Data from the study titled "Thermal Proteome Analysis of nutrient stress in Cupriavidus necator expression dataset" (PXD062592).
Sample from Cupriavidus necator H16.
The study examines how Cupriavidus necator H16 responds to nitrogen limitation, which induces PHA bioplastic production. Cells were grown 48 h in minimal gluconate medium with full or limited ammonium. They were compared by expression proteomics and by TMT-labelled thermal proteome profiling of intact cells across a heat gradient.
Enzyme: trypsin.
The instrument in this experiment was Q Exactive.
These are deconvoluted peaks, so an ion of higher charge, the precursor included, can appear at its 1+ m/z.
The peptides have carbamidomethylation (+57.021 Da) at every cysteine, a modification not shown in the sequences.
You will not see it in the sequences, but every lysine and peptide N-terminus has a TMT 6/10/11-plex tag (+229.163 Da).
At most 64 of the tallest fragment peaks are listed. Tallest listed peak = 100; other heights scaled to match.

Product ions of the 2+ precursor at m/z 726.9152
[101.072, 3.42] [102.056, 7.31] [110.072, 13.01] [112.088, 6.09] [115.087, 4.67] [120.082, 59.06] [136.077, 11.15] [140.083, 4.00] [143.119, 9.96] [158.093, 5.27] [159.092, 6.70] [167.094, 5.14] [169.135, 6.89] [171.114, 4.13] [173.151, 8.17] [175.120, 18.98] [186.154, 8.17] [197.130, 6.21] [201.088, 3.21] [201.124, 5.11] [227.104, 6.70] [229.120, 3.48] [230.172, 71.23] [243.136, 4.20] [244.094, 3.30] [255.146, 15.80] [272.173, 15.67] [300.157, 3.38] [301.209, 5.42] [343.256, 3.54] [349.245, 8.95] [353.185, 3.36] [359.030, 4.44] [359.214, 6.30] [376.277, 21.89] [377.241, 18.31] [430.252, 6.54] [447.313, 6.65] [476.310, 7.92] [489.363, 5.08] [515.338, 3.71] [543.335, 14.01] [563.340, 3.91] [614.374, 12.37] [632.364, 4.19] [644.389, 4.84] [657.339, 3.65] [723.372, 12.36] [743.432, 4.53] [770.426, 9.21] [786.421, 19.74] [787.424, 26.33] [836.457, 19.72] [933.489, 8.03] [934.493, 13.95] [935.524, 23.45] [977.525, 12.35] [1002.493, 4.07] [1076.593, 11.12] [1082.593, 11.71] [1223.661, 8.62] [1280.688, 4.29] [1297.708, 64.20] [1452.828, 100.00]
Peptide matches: {"FVSCLVFVPR": 0.99}
Mods: only the fixed ones
Molecular formula: C66[13C]4H110N15[15N]O15S
Bonds covered: 9 of 9
From protein: NAD-glutamate dehydrogenase (gudB, Q0KBX7)
Organism: Cupriavidus necator
Precursor neutral mass: 1451.816 Da
Stretches of unproven order: none
Labelled peaks: 175.120: y1; 272.173: y2; 977.525: y8; 1076.593: y9; 377.241: b1; 476.310: b2; 563.340: b3; 723.372: b4; 836.457: b5; 935.524: b6; 1082.593: b7; 158.093: y1-17; 255.146: y2-17; 349.245: a1; 1452.828: prec; 112.088: imm. R-17; 120.082: imm. F; 230.172: cleaved tag